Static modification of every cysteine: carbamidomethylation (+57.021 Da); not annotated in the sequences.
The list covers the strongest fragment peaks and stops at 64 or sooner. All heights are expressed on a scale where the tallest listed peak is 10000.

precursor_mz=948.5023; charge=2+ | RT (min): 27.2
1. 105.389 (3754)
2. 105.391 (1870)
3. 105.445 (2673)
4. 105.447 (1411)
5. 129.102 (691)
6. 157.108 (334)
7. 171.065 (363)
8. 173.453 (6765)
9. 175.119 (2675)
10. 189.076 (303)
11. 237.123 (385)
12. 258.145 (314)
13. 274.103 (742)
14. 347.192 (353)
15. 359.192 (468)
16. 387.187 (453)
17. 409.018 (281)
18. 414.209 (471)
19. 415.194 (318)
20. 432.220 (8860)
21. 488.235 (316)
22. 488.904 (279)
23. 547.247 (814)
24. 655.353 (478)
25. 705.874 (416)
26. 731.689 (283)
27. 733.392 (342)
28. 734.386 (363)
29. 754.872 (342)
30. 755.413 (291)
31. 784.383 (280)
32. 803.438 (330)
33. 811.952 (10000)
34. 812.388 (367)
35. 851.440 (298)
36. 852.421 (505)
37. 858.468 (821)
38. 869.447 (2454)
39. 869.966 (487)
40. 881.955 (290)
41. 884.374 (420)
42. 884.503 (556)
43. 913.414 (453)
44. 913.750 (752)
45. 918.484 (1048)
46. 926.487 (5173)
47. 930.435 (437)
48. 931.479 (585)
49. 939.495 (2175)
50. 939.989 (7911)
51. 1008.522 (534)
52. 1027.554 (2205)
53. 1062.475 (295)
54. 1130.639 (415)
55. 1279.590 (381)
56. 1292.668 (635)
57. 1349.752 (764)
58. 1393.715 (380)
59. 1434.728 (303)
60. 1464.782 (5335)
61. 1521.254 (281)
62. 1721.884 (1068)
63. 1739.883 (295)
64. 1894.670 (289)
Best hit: TGDIVTGQVRPPKDQER (confidence 99%)
Modifications: none
Molecular formula: C79H134N26O28
Calculated monoisotopic mass: 1894.9861 Da
Error: +2.1 ppm
Matched intensity: 60%
Backbone bonds with an ion: 8 of 16
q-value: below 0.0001
Species: Sulfurospirillum multivorans
Peak annotations:
811.952: y14++
432.220: y3
939.989: p-NH3++
1464.782: b14
175.119: y1
869.447: y7
1027.554: b10
939.495: p-H2O++
1721.884: b16
547.247: y4
1349.752: b13
274.103: b3
1292.668: y11-NH3
1008.522: y8-NH3
852.421: y7-NH3
655.353: y11++
414.209: y3-H2O
359.192: a4
387.187: b4
705.874: y12++
1393.715: y12-NH3
157.108: y1-H2O
803.438: y14-NH3++
415.194: y3-NH3
258.145: internal-VTG
851.440: y7-H2O
755.413: y13++

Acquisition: The study's record names Sulfurospirillum multivorans and Sulfurospirillum cavolei NBRC 109482. Proteomics of Sulfurospirillum multivorans and Sulfurospirillum cavolei to study fermentative hydrogen production. Cells were grown on pyruvate alone (fermentation) or pyruvate with fumarate as electron acceptor (respiration), and their proteomes were compared to identify the hydrogenase and enzymes involved in fermentation. The peptides come from proteins digested with trypsin. Instrument: Orbitrap Fusion (fragmentation by HCD).